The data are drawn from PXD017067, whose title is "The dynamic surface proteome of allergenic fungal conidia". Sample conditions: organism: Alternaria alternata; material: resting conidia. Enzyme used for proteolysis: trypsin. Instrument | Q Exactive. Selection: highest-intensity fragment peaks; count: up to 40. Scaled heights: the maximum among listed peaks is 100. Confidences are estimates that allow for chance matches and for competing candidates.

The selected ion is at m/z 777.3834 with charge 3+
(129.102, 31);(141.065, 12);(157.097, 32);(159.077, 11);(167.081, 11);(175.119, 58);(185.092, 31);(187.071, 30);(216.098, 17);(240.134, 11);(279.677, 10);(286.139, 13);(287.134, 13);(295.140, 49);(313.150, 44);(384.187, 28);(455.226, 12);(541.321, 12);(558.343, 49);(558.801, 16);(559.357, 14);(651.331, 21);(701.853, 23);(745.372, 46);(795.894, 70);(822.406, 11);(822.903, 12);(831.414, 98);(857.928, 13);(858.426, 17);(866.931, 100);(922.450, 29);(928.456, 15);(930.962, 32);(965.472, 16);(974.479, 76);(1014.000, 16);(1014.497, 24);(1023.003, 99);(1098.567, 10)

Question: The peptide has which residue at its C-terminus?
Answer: Arginine (R)

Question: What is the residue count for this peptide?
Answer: Peptide length = 23 residues.

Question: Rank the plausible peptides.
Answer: ADVPSQAATSTGEGLSANDNIRR
Confidence in the match: 99%

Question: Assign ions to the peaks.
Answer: int. PS-CO at 157.097, a2 at 159.077, int. PS-H2O at 167.081, y1 at 175.119, int. PS at 185.092, b2 at 187.071, int. SQ at 216.098, y4²⁺ at 279.677, b3 at 286.139, int. SQA at 287.134, int. PSQ-H2O at 295.140, int. PSQ at 313.150, int. PSQA at 384.187, int. PSQAA at 455.226, y4-NH3 at 541.321, y4 at 558.343, y12²⁺ at 651.331, y13²⁺ at 701.853, y14²⁺ at 745.372, y15²⁺ at 795.894, y16-H2O²⁺ at 822.406, y16-NH3²⁺ at 822.903, y16²⁺ at 831.414, y17-H2O²⁺ at 857.928, y17-NH3²⁺ at 858.426, y17²⁺ at 866.931, y18-NH3²⁺ at 922.450, y8-NH3 at 928.456, y18²⁺ at 930.962, y19-H2O²⁺ at 965.472, y19²⁺ at 974.479, y20-H2O²⁺ at 1014.000, y20-NH3²⁺ at 1014.497, y20²⁺ at 1023.003, y10-NH3 at 1098.567

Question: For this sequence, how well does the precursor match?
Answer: By calculation the m/z is 777.3826, which means an error of +1.1 ppm.

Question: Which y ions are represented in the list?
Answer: y1, y4, y12, y13, y14, y15, y16, y17, y18, y19 and y20.

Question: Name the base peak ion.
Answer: That's y17²⁺ at m/z 866.931, in other words the last 17 residues (AATSTGEGLSANDNIRR), charge 2+.